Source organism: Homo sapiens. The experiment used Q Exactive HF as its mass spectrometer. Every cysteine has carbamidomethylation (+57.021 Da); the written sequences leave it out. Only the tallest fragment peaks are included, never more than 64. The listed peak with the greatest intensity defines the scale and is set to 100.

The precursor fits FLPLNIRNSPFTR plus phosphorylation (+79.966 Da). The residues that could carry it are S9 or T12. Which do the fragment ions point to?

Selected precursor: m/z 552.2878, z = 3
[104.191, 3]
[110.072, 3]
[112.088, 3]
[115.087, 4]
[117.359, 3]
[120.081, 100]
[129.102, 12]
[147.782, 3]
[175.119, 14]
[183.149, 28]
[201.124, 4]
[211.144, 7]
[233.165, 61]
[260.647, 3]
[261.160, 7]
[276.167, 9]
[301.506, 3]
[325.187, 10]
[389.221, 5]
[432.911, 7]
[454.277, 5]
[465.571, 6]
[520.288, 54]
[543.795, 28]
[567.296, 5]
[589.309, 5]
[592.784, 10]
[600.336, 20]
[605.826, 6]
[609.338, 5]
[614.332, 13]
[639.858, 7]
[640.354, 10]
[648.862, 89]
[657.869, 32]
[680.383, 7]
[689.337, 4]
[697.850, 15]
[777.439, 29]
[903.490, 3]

The position is S9, as in FLPLNIRNS(ph)PFTR. ion(s): y4^2+ at 260.647, y2 at 276.167 and y4 at 520.288 | fits: S9 | does not fit: T12.

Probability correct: 0.99
What each peak is: 112.088: immonium R-17, 120.081: immonium F, 175.119: y1, 183.149: int(LP-28), 211.144: int(LP), 233.165: a2, 260.647: y4^2+, 261.160: b2, 276.167: y2, 325.187: int(PLN), 465.571: y11^3+, 520.288: y4, 543.795: y9-98^2+, 589.309: y5-98, 592.784: y9^2+, 600.336: y10-98^2+, 648.862: y11-98^2+, 689.337: y11-17^2+, 697.850: y11^2+